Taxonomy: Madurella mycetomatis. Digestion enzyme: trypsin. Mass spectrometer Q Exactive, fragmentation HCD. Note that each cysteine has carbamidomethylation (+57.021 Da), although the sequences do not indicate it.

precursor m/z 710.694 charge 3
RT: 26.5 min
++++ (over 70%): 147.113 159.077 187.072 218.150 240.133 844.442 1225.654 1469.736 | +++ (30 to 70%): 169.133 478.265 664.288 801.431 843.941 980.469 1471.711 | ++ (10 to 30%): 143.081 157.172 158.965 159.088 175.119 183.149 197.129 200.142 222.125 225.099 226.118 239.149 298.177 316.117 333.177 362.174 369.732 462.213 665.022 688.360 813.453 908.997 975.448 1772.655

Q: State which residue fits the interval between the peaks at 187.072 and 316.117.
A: Here the gap is 129.045, a match for glutamate (E) with its residue mass of 129.043.

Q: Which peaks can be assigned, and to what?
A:
y1 +K	147.113
y2 +A	218.150
y3 +D	333.177
y4 +E	462.213
y6 +SD	664.288
y9 +TPI	975.448
y15²⁺	843.941
b2 +DA	187.072
b3 +E	316.117
a2	159.077
PIS internal	298.177
y15²⁺ 13C	844.442

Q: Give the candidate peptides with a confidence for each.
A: DAEKPVVRPYTPISDEDAK
How sure: confident
Other candidates: -